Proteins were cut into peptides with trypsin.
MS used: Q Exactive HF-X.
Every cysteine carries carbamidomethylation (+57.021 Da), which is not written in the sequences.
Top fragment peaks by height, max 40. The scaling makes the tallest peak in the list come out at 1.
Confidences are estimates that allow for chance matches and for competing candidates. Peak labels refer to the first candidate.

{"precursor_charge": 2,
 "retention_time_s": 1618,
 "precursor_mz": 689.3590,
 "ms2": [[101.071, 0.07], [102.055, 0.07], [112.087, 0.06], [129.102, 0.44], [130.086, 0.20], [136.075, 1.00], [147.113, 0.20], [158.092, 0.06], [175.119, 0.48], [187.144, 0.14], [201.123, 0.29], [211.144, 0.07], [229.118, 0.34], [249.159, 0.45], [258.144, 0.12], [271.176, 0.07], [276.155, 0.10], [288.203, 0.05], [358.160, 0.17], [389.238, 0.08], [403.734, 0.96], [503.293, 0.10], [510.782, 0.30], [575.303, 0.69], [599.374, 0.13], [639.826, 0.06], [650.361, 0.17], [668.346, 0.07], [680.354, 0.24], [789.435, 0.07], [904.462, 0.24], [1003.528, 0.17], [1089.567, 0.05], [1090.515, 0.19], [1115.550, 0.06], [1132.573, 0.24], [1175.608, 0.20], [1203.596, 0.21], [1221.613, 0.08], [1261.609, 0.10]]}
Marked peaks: 175.119 (y1) | 288.203 (y2) | 503.293 (y4) | 650.361 (y5) | 403.734 (y6++) | 510.782 (y8++) | 575.303 (y9++) | 639.826 (y10++) | 229.118 (b2) | 358.160 (b3) | 1090.515 (b9) | 1203.596 (b10) | 158.092 (y1-NH3) | 271.176 (y2-NH3) | 789.435 (y6-NH3) | 904.462 (y7-NH3) | 1003.528 (y8-NH3) | 1132.573 (y9-NH3) | 1261.609 (y10-NH3) | 201.123 (a2) | 1175.608 (a10) | 680.354 (precursor-H2O++) | 101.071 (imm Q) | 102.055 (imm E) | 112.087 (imm R-NH3)
Sequences that fit:
  VEEVDRFSQLR (prob. 0.99)
Mods: none | Elemental formula: C59H96N18O20 | Residues whose order the peaks leave open: V4-D5, S8-Q9